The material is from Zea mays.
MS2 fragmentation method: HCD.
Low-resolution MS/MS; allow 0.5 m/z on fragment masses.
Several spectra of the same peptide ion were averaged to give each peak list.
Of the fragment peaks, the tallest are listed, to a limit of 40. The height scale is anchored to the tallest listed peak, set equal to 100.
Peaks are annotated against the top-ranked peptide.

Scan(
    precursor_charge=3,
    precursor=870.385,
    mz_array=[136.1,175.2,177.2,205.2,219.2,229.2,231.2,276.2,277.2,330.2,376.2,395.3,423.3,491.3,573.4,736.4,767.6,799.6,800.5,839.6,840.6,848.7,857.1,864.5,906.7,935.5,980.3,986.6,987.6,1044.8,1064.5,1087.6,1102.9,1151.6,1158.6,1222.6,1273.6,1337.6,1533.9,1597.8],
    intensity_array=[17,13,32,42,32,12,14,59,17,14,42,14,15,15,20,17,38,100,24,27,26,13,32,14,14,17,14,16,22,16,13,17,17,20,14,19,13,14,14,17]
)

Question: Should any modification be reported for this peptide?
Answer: Modified: yes (oxidation on M20).

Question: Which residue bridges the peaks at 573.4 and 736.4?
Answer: It works out to 163.0, which fits tyrosine (Y) (residue mass 163.1).

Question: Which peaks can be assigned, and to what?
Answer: 136.1 Y immonium, 175.2 y1, 177.2 a2, 205.2 b2, 276.2 b3, 395.3 a4, 423.3 b4, 573.4 y4, 736.4 y5, 799.6 y13^2+, 857.1 y14^2+, 906.7 y15^2+, 935.5 y7, 980.3 y16^2+, 1044.8 y17^2+, 1064.5 y8, 1087.6 b19^2+, 1151.6 y9, 1158.6 y19-18^2+, 1222.6 y10, 1337.6 y11, 1597.8 y13

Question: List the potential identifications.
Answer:
1) GFAFVEFVDPYDASEAQYHM[Oxidation]NR [0.99]

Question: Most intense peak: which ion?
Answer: m/z: 799.6 | Ion: y13^2+ | Description: the last 13 residues (PYDASEAQYHMNR), charge 2+